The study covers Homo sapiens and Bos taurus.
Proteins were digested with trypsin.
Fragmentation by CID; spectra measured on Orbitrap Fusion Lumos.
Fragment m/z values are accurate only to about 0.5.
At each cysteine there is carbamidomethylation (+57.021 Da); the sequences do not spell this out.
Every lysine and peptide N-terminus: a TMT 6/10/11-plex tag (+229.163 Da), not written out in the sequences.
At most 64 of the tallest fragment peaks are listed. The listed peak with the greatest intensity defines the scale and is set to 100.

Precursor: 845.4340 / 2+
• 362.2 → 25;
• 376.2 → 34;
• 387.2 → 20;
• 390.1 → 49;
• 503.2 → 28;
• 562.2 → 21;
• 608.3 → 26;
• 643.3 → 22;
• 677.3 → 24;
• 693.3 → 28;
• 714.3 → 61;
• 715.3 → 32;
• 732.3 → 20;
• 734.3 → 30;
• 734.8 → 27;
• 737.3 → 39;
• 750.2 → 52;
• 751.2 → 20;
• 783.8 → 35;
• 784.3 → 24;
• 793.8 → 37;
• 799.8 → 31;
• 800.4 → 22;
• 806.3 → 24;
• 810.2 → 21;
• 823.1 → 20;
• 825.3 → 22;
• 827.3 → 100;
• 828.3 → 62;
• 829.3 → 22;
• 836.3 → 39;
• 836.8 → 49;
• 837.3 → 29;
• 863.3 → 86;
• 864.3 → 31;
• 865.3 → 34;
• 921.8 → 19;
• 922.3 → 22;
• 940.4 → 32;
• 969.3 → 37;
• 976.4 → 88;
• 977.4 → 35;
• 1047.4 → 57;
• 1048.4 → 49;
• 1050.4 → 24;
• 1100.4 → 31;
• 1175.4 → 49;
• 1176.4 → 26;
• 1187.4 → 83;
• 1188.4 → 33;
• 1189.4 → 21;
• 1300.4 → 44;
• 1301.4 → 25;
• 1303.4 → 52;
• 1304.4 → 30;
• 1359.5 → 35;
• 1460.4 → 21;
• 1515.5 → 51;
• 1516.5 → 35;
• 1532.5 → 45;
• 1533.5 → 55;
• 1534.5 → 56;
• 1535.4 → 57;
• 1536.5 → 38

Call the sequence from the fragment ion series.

The 2+ precursor ion, m/z 845.4340, has neutral mass 1688.853 Da.

The y-ion series, read from the C-terminus, with a start of 19.018 (water plus a proton):
y? 387.2: +368.2 = a gap (residues unknown)
y? 643.3: +256.1 = tentatively Q + Q
y? 714.3: +71.0 = A
y? 827.3: +113.0 = L/I
y? 940.4: +113.1 = L/I
y? 1100.4: +160.0 = C(+57.02)
y? 1187.4: +87.0 = S
y? 1300.4: +113.0 = L/I
What is left from the last y ion to MH+: 389.5 = C(+57.02) with the terminal +229.16

b ions in order from the N-terminus, measured from a proton (1.007):
b1 390.1: +389.1 = C(+57.02) with the terminal +229.16
b2 503.2: +113.1 = L/I
b4 750.2: +247.0 = a mass that would fit C(+57.02) + S
b5 863.3: +113.1 = L/I
b6 976.4: +113.1 = L/I
b7 1047.4: +71.0 = A
b8 1175.4: +128.0 = Q
b9 1303.4: +128.0 = Q
b11 1515.5: +212.1 = a mass that would fit D + P, or L/I + V
From: last b ion; to: whole peptide (MH+ - H2O); difference: 156.4 = R

From these steps alone: CLSCLLAQQ<212.1>R. Leu and Ile weigh the same, so both are written L.

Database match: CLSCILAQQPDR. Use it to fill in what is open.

The gap of 212.1 is PD, calculated 212.080.
Whole peptide: calculated 1688.854 Da, measured 1688.853.

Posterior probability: 0.99
Fragment annotation: 362.2 a1; 387.2 y3; 390.1 b1; 503.2 b2; 562.2 a3; 643.3 y5; 714.3 y6; 715.3 y6 isotope; 732.3 b4-H2O; 750.2 b4; 751.2 b4 isotope; 810.2 y7-NH3; 827.3 y7; 828.3 y7 isotope; 836.3 precursor-H2O^2; 863.3 b5; 864.3 b5 isotope; 922.3 y8-H2O; 940.4 y8; 976.4 b6; 977.4 b6 isotope; 1047.4 b7; 1100.4 y9; 1175.4 b8; 1176.4 b8 isotope; 1187.4 y10; 1188.4 y10 isotope; 1300.4 y11; 1301.4 y11 isotope; 1303.4 b9; 1304.4 b9 isotope; 1515.5 b11; 1516.5 b11 isotope